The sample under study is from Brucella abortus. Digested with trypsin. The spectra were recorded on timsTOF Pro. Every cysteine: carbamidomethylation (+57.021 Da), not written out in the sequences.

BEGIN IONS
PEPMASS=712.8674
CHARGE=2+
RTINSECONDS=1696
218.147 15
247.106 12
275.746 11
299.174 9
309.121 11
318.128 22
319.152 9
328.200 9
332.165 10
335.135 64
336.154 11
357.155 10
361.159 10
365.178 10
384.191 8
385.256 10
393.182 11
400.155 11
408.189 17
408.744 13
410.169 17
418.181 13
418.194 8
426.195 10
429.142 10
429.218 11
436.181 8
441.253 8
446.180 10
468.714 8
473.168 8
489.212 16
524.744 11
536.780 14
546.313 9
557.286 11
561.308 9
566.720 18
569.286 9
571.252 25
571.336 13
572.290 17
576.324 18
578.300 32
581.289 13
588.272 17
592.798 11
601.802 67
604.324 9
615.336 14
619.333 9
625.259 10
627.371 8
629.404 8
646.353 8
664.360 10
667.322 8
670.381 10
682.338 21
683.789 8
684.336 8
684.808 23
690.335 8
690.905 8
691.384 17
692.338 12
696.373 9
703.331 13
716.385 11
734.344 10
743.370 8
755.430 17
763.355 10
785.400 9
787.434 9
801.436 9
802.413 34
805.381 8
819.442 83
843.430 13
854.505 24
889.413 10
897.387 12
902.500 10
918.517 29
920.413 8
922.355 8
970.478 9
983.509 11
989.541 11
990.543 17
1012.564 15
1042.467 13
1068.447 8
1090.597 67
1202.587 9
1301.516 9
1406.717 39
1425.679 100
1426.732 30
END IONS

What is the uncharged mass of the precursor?
It is 1423.720 Da, since (m/z − 1.00728) × 2 gives that value.

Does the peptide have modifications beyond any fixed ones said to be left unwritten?
Yes. What should be reported: oxidation on M12.

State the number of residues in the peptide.
The peptide has 14 residues.

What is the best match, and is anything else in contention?
NGYTAVQLGVGM(+15.99)AK (secure)

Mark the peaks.
y8 819.442 | y11 1090.597 | b3 335.135 | y8-NH3 802.413 | y6 578.300 | y9 918.517 | y9-CH4SO 854.505 | b6-H2O 588.272 | a4 408.189 | y7 691.384 | b5-H2O 489.212 | y2 218.147 | internal YTA 336.154 | y10 989.541 | y3 365.178 | b7 734.344 | internal AVQ 299.174 | b4 436.181